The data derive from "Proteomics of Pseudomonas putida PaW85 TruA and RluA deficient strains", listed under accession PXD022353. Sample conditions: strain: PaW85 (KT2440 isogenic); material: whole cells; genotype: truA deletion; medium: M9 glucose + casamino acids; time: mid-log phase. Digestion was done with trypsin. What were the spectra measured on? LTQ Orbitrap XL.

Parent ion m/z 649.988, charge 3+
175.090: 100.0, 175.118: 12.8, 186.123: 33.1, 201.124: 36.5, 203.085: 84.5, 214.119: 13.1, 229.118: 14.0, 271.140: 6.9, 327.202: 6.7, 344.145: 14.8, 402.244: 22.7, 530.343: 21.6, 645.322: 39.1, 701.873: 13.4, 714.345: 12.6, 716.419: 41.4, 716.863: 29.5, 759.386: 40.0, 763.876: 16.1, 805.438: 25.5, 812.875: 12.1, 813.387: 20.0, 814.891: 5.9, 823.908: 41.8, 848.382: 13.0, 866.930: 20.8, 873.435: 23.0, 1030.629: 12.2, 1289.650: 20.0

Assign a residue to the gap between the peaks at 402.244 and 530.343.
A gap of 128.099 fits lysine (K), residue mass 128.095.

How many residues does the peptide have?
The peptide is 16 residues long.

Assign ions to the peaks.
175.118 (y1), 402.244 (y3), 530.343 (y4), 716.419 (y5), 1289.650 (y10), 645.322 (y10^2+), 701.873 (y11^2+), 759.386 (y12^2+), 823.908 (y13^2+), 873.435 (y14^2+), 203.085 (b2), 814.891 (y13-18^2+), 175.090 (a2), 201.124 (int LS), 229.118 (int VE), 344.145 (int VED)

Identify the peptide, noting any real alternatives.
AMVEDLSDEEIWKLNR (prob. 0.99)

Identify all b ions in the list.
b2.

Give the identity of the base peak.
At m/z 175.090 the ion is a2, which denotes the first 2 residues (AM), charge 1+, minus CO.

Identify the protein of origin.
Pyruvate dehydrogenase E1 component (aceE, Q88QZ5), residues 340 to 355.